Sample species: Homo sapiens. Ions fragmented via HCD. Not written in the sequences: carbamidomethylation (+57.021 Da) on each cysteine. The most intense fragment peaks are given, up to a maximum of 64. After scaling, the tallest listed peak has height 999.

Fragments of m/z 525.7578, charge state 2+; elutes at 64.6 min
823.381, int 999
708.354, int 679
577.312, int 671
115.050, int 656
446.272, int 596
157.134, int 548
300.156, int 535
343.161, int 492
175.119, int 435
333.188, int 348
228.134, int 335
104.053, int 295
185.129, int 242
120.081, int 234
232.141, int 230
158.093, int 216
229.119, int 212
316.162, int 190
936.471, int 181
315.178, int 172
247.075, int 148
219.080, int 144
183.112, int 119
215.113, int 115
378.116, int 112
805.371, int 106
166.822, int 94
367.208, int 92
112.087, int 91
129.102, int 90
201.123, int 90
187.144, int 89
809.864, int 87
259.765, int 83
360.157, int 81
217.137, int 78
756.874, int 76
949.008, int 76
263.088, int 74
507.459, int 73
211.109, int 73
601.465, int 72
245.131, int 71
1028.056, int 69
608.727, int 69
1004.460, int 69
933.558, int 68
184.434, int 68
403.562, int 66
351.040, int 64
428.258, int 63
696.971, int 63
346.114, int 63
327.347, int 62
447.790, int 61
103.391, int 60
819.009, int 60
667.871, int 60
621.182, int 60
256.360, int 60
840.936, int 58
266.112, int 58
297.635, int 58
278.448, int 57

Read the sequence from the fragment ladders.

The precursor, m/z 525.7578 with charge state 2+, has neutral mass 1049.501 Da.

y series (read from the C-terminus; start 19.018, water plus a proton):
y1 175.119: +156.101 = R
y2 232.141: +57.022 = G
y3 333.188: +101.047 = T
y4 446.272: +113.084 = L/I
y5 577.312: +131.040 = M
y6 708.354: +131.042 = M
y7 823.381: +115.027 = D
y8 936.471: +113.090 = L/I
Remaining mass between the last y ion and MH+: 114.04 = maybe N, or G + G

The b ions, taken from the N-terminus, build up from a proton (1.007):
b ion 115.050: +114.043 = maybe N, or G + G
b ion 228.134: +113.084 = L/I
b ion 343.161: +115.027 = D

Together the steps give [114.043 Da]LDMMLTGR, with each open stretch written as its mass. Mass does not tell L from I, so L stands for either.

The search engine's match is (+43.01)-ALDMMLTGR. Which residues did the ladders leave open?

(+43.01)-A accounts for the 114.043 gap (calc. 114.043).
Its calculated mass is 1049.500 Da, and the precursor gives 1049.501.

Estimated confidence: 0.99
Assignments: imm. M = 104.053, imm. R-NH3 = 112.087, b1 = 115.050, y1-NH3 = 158.093, y1 = 175.119, int(LD-CO) = 201.123, y2-NH3 = 215.113, int(ML-CO) = 217.137, int(DM-CO) = 219.080, b2 = 228.134, int(LD) = 229.119, y2 = 232.141, int(ML) = 245.131, int(DM) = 247.075, int(MM) = 263.088, y3-H2O = 315.178, y3-NH3 = 316.162, y3 = 333.188, b3 = 343.161, int(LDM) = 360.157, int(DMM) = 378.116, y4-H2O = 428.258, y4 = 446.272, y5 = 577.312, y6 = 708.354, y7-H2O = 805.371, y7 = 823.381, y8 = 936.471